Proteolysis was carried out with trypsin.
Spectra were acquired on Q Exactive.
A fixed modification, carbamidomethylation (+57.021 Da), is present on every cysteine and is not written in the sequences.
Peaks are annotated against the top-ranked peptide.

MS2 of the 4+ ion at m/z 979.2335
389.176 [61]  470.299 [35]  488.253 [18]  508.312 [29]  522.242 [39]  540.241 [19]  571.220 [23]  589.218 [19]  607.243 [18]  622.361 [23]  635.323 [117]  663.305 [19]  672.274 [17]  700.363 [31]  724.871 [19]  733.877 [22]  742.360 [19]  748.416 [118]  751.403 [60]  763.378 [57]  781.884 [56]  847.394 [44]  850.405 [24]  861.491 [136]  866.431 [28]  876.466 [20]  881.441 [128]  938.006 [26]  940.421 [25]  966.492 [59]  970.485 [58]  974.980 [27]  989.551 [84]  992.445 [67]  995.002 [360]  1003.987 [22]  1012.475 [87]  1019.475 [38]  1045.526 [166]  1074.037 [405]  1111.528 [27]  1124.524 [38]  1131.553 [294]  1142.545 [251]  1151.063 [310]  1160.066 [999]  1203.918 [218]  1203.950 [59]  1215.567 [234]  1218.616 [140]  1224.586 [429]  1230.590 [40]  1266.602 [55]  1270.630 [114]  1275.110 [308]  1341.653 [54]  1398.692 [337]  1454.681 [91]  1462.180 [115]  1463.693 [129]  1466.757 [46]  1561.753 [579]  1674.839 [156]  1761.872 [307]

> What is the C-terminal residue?
K, that is, lysine.

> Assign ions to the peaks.
- 508.312: y4
- 622.361: y5 +N
- 751.403: y6 +E
- 866.431: y7 +D
- 1142.545: y9 +FE
- 1270.630: y10 +K
- 1341.653: y11 +A
- 1398.692: y12 +G
- 1561.753: y13 +Y
- 1674.839: y14 +I
- 1761.872: y15 +S
- 881.441: y15^2
- 966.492: y17^2 +GI
- 995.002: y18^2 +G
- 1045.526: y19^2 +T
- 1074.037: y20^2 +G
- 1131.553: y21^2 +N[Deamidated]
- 1160.066: y22^2 +G
- 1224.586: y23^2 +E
- 1275.110: y24^2 +T
- 850.405: y24^3
- 470.299: b4
- 748.416: b6 +FM
- 861.491: b7 +I
- 989.551: b8 +Q
- 1218.616: b11 +GGD
- 1466.757: b13 +FT
- 733.877: b13^2
- 1124.524: y9-H2O
- 1151.063: y22-H2O^2
- 1215.567: y23-H2O^2
- 1266.602: y24-NH3^2
- 1454.681: y28-NH3^2
- 724.871: b13-H2O^2
- 1111.528: b22-H2O^2
- 974.980: parent-NH3^4
- 522.242: int. KDFM

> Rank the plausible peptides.
- IIKDFMIQGGDFTEGN[Deamidated]GTGGISIYGAKFEDENFTLK (prob. 0.98)

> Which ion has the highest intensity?
The ion at m/z 1160.066 is y22^2, corresponding to the last 22 residues (GNGTGGISIYGAKFEDENFTLK), charge 2+.

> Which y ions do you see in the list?
y4, y5, y6, y7, y9, y10, y11, y12, y13, y14, y15, y17, y18, y19, y20, y21, y22, y23 and y24.